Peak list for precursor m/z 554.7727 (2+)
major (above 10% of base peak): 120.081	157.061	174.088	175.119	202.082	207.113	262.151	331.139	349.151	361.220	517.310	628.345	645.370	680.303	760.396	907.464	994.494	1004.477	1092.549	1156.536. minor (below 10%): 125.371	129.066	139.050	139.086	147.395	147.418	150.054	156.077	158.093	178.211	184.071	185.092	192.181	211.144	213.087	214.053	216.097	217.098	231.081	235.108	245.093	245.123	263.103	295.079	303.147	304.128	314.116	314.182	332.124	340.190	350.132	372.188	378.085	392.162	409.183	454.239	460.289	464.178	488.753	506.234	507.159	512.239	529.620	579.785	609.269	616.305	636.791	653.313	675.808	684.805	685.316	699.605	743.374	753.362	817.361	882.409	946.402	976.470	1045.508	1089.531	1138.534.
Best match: NSFDQGVVSR
P(correct): 99%
Other possibilities: n/a
Mods: none
Chemical formula: C46H73N15O17
Theoretical neutral mass: 1107.5309 Da
Mass error: -0.0 ppm
Matched intensity: 68%
Cleavages seen: 9 of 9
Precursor neutral mass: 1107.531 Da
Order not shown by the fragments: none
Fragment annotation: 175.12 y1; 262.15 y2; 361.22 y3; 460.29 y4; 517.31 y5; 645.37 y6; 760.40 y7; 907.46 y8; 454.24 y8++; 994.49 y9; 202.08 b2; 349.15 b3; 464.18 b4; 158.09 y1-NH3; 245.12 y2-NH3; 628.35 y6-NH3; 314.18 y6-H2O++; 743.37 y7-NH3; 372.19 y7-NH3++; 184.07 b2-H2O; 331.14 b3-H2O; 332.12 b3-NH3; 174.09 a2; 207.11 SF-CO internal; 217.10 SF-H2O internal; 235.11 SF internal; 263.10 FD internal; 350.13 SFD internal; 120.08 immonium F

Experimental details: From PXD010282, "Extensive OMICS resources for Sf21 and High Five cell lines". Species listed for the study: Spodoptera frugiperda and Trichoplusia ni. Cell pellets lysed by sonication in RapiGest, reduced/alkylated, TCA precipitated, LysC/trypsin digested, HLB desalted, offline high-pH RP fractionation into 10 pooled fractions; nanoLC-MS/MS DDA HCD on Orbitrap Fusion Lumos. For digestion, trypsin was used. Peaks come from MaxQuant's processed lists, in which most multiply charged fragments are given as 1+.